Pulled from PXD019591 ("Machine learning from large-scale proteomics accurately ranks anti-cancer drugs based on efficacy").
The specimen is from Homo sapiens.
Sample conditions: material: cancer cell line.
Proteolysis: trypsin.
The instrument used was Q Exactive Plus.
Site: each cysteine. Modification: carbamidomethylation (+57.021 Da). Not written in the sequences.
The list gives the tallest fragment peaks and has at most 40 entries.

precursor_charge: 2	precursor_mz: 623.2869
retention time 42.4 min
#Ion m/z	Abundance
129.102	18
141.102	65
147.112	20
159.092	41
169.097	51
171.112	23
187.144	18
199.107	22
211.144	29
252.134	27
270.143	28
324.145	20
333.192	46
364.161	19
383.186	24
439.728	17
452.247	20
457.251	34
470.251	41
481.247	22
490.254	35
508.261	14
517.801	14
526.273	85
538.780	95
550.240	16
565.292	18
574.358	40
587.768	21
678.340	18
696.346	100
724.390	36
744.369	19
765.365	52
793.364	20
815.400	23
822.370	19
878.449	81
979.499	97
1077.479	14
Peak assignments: 147.11 = y1 +K; 333.19 = y2 +W; 470.25 = y3 +H; 696.35 = y5 +PE; 1077.48 = y8 +TLS[Phospho]; 587.77 = y9++ +P; 169.10 = b2 +AP; 270.14 = b3 +T; 550.24 = b9++; 129.10 = y1-H2O; 765.37 = y6-H3PO4; 383.19 = y6-H3PO4++; 878.45 = y7-H3PO4; 439.73 = y7-H3PO4++; 979.50 = y8-H3PO4; 490.25 = y8-H3PO4++; 538.78 = y9-H3PO4++; 252.13 = b3-H2O; 452.25 = b5-H3PO4; 678.34 = b7-H3PO4; 815.40 = b8-H3PO4; 141.10 = a2; 171.11 = int PT-CO; 199.11 = int PT; 324.15 = int HW; 364.16 = int PEH; 159.09 = imm(W)
First choice: APTLS[Phospho]PEHWK
Certainty: 99%
Modifications: phosphorylation on S5 | Chemical formula: C54H81N14O18P | Calculated monoisotopic mass: 1244.5591 Da | Precursor error: +0.1 ppm | Share of listed intensity explained: 74% | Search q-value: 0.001 | Source protein: Chromosome alignment-maintaining phosphoprotein 1 (CHAMP1, Q96JM3) | Residues: 401-410 | Neutral mass: 1244.559 Da | Specificity: one end was not made by the enzyme | Residues whose order the peaks leave open: L4-S5, P6-E7